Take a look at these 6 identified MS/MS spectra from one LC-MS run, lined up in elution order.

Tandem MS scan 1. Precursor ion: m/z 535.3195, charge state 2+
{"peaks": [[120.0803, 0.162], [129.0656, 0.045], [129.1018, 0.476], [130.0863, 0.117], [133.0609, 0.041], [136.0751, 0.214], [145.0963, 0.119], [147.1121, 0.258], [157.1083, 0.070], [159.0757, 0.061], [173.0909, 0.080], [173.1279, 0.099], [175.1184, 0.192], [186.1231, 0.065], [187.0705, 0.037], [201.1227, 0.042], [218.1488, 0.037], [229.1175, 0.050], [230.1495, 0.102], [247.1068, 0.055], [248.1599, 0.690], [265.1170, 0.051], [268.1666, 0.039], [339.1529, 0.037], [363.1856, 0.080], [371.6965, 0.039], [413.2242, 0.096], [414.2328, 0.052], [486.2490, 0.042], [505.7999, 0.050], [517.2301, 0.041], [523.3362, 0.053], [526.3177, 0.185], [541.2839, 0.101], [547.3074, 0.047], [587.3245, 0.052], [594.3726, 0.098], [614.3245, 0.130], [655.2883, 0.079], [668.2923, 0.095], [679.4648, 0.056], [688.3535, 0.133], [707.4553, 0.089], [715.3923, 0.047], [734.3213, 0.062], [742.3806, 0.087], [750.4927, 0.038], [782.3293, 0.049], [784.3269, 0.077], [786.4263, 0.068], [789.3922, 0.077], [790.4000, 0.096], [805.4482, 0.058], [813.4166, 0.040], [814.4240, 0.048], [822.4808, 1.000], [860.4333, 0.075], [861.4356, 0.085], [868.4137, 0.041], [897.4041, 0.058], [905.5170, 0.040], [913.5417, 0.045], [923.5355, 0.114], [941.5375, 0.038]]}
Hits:
1. RPVAVALDTK | 99%
Precursor error: -4.4 ppm; Termini: one end was not made by the enzyme; Residues whose order the peaks leave open: P2-V5
Peak identities: 822.4808 b8 | 248.1599 y2 | 129.1018 y1-H2O | 147.1121 y1 | 526.3177 p-H2O++ | 130.0863 y1-NH3 | 923.5355 b9 | 230.1495 y2-H2O | 594.3726 b6 | 707.4553 b7 | 363.1856 y3 | 805.4482 b8-NH3 | 679.4648 a7 | 523.3362 b5 | 229.1175 LD internal | 547.3074 y5 | 913.5417 y9 | 201.1227 LD-CO internal | 905.5170 b9-H2O | 268.1666 PVA internal

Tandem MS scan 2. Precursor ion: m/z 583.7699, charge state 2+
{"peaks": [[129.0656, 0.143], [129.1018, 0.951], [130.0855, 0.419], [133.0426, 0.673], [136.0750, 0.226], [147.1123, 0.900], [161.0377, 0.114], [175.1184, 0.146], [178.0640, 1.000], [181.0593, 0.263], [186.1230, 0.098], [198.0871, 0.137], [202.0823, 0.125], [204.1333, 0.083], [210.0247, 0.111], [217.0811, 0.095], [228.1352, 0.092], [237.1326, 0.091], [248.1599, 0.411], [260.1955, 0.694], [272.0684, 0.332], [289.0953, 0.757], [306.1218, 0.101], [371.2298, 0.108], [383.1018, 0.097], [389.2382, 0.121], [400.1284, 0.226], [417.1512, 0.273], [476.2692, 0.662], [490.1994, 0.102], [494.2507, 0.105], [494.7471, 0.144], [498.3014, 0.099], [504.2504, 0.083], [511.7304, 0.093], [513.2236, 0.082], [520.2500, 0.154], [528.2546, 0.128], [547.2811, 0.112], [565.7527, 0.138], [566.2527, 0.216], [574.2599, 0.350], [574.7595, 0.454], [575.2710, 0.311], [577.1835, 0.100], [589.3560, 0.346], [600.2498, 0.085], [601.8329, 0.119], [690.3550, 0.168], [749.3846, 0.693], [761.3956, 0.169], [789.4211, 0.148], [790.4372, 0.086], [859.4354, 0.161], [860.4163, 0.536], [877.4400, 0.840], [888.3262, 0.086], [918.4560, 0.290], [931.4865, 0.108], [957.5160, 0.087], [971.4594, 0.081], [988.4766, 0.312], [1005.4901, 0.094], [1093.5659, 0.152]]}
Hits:
1. C(+57.02)QQC(+57.02)ISELK selected as M+1 | 99%
Taxon: Cricetulus griseus; Residues whose order the peaks leave open: none
Peak identities: 129.1018 y1-H2O | 147.1123 y1 | 877.4400 y7 | 289.0953 b2 | 260.1955 y2 | 749.3846 y6 | 133.0426 a1 | 476.2692 y4 | 860.4163 y7-NH3 | 574.7595 p-NH3++ | 130.0855 y1-NH3 | 574.2599 p-H2O++ | 589.3560 y5 | 272.0684 b2-NH3 | 988.4766 y8-NH3 | 417.1512 b3 | 400.1284 b3-NH3 | 859.4354 y7-H2O | 389.2382 y3 | 371.2298 y3-H2O | 494.2507 y8-H2O++ | 577.1835 b4 | 217.0811 SE internal | 1005.4901 y8 | 888.3262 b7-H2O

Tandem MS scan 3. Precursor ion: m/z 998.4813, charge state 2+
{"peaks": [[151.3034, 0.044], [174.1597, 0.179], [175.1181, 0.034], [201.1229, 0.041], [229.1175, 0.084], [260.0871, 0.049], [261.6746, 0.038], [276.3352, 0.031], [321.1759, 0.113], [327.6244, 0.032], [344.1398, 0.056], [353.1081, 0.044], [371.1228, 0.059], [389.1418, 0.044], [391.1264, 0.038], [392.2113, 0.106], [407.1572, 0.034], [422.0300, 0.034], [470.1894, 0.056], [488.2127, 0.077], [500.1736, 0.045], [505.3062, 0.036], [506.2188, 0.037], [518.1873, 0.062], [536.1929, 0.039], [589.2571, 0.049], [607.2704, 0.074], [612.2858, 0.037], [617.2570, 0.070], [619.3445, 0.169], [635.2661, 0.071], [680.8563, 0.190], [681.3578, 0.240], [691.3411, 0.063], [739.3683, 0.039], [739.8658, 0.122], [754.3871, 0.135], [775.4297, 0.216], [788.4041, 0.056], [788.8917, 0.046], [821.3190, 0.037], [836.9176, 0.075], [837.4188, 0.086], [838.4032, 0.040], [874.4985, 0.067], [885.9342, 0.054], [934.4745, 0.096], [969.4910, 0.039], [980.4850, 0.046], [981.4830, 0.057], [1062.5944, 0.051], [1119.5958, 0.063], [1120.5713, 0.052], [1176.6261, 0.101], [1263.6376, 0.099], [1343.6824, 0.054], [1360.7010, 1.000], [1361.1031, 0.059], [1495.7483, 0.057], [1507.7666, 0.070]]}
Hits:
1. VEDGSFPSGGSTVGVNLASSK selected as M+1 | 99%
Residues whose order the peaks leave open: V1-E2, G4-S5, G10-T12, G14-V15, N16-L17, S19-K21
Peak identities: 1360.7010 y15 | 681.3578 y15++ 13C | 775.4297 y8 | 680.8563 y15++ | 619.3445 y6 | 754.3871 y16++ | 321.1759 y3 | 392.2113 y4 | 1176.6261 y13 | 1263.6376 y14 | 229.1175 b2 | 607.2704 a6 | 635.2661 b6 | 1507.7666 y16 | 617.2570 b6-H2O | 874.4985 y9 | 1119.5958 y12 | 344.1398 b3 | 470.1894 b5-H2O | 1343.6824 y15-NH3 | 260.0871 DGS internal | 788.8917 y17-H2O++ | 201.1229 a2 | 407.1572 DGSF internal

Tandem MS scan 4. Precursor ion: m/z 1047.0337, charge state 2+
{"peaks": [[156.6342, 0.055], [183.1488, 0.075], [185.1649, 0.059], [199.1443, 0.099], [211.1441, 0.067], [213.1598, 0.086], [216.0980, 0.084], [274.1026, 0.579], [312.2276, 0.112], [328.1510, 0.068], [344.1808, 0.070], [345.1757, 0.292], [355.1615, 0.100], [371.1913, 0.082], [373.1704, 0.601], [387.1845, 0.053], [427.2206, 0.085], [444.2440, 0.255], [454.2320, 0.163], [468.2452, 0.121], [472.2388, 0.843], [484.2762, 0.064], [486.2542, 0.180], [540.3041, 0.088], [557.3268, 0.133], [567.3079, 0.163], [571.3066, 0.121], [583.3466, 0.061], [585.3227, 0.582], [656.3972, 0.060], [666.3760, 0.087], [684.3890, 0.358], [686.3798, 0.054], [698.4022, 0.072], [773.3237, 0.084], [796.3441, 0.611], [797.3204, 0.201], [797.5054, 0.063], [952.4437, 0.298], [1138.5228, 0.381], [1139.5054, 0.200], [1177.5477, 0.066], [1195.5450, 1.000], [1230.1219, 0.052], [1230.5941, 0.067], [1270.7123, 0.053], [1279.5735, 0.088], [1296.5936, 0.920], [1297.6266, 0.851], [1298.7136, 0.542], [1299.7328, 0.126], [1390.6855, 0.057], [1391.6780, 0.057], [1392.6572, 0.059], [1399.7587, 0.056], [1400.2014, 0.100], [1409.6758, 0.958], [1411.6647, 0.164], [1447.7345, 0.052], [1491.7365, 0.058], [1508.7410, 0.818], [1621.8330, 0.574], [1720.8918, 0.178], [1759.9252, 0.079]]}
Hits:
1. TGDVVIVLTGWRPGSGYTNT | 99%
Precursor error: -2.9 ppm; Termini: one end was not made by the enzyme; Residues whose order the peaks leave open: T1-D3, P13-T20
Peak identities: 1195.5450 y11 | 1409.6758 y13 | 1296.5936 y12 | 472.2388 b5 | 1508.7410 y14 | 796.3441 y8 | 373.1704 b4 | 585.3227 b6 | 274.1026 b3 | 1621.8330 y15 | 1138.5228 y10 | 684.3890 b7 | 952.4437 y9 | 345.1757 a4 | 444.2440 a5 | 1720.8918 y16 | 454.2320 b5-H2O | 567.3079 b6-H2O | 557.3268 a6 | 312.2276 VVI internal | 355.1615 b4-H2O | 199.1443 VV internal | 1279.5735 y12-NH3 | 666.3760 b7-H2O | 213.1598 VI internal | 216.0980 y2-H2O | 371.1913 GDVV internal | 656.3972 a7 | 1392.6572 y13-NH3 | 185.1649 VI-CO internal

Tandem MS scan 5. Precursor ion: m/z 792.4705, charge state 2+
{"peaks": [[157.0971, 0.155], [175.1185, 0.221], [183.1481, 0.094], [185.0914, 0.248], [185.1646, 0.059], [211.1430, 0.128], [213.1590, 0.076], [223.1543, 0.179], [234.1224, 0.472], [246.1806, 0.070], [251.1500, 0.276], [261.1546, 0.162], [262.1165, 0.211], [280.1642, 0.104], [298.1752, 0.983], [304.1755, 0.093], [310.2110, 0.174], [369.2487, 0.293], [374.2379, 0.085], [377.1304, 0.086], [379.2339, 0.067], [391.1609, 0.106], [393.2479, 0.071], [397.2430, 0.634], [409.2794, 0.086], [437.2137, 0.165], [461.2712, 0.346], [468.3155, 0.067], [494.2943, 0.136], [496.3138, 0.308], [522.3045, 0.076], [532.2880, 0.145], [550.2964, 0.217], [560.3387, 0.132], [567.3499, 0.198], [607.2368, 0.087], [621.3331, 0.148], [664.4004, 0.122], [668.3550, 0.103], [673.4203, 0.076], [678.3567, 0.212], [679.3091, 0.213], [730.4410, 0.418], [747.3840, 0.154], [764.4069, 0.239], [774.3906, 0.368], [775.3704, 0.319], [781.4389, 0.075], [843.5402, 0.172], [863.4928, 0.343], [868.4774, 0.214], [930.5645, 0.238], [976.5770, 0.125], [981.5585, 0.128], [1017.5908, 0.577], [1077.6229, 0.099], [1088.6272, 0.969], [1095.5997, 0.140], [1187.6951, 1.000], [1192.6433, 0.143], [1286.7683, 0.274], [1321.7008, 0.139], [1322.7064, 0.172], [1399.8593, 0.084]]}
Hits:
1. SPLVVASSLGLVSLGGK | 99%
Precursor error: -1.9 ppm; Termini: one end was not made by the enzyme; Residues whose order the peaks leave open: S1-P2, S8-L9, G15-K17
Peak identities: 1187.6951 y13 | 298.1752 b3 | 1088.6272 y12 | 397.2430 b4 | 1017.5908 y11 | 730.4410 y8 | 461.2712 y5 | 496.3138 b5 | 369.2487 a4 | 1286.7683 y14 | 185.0914 b2 | 930.5645 y10 | 567.3499 b6 | 310.2110 PLV internal | 261.1546 y3 | 157.0971 a2 | 560.3387 y6 | 211.1430 PL internal | 280.1642 b3-H2O | 183.1481 PL-CO internal | 409.2794 PLVV internal | 374.2379 y4 | 1399.8593 y15 | 213.1590 LV internal | 673.4203 y7 | 468.3155 a5 | 379.2339 b4-H2O | 185.1646 LV-CO internal

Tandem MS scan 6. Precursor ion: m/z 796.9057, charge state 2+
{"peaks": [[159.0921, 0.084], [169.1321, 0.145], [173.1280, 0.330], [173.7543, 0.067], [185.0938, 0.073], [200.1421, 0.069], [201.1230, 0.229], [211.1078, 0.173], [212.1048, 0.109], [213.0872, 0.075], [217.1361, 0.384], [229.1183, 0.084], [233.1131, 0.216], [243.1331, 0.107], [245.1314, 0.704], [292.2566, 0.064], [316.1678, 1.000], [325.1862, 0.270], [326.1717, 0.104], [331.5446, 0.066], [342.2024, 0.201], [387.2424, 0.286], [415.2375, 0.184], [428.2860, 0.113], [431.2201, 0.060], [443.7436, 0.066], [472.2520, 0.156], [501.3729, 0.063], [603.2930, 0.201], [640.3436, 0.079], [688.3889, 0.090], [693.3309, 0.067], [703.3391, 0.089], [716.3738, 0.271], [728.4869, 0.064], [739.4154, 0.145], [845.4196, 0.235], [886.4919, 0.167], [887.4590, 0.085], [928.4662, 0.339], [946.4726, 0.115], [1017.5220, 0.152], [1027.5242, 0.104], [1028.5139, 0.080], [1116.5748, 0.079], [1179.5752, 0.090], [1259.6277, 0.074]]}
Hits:
1. LMAVPNLFMLETVD | 99%
Precursor error: -1.3 ppm; Termini: one end was not made by the enzyme; Residues whose order the peaks leave open: L1-M2, P5-L7, L10-T12, V13-D14
Peak identities: 316.1678 b3 | 245.1314 b2 | 217.1361 a2 | 387.2424 a4 | 716.3738 PNLFML internal | 325.1862 PNL internal | 233.1131 y2 | 603.2930 PNLFM internal | 415.2375 b4 | 886.4919 b8 | 472.2520 PNLF internal | 1017.5220 b9 | 739.4154 b7

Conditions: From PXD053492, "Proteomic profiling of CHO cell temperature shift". Origin (species): Cricetulus griseus. The study asks how lowering culture temperature changes the proteome of a monoclonal antibody-producing CHO-K1 cell line. Shake-flask cultures were grown at 37 °C, and after 48 h some flasks were shifted to 31 °C while the others stayed at 37 °C. Cells were sampled for label-free LC-MS/MS proteomics. Cells were lysed in RIPA buffer with sonication, then digested with trypsin by semi-automated SP3. Peptides were separated by nano C18 reversed-phase LC with a 150 min gradient and analysed by Orbitrap DDA (top 20 HCD) in positive mode. Sample conditions: strain: CHO-K1 (monoclonal antibody producing); material: cells; medium: SFM-II; treatment: temperature shift to 31 °C. Digest: trypsin. Acquired on Orbitrap Eclipse with HCD.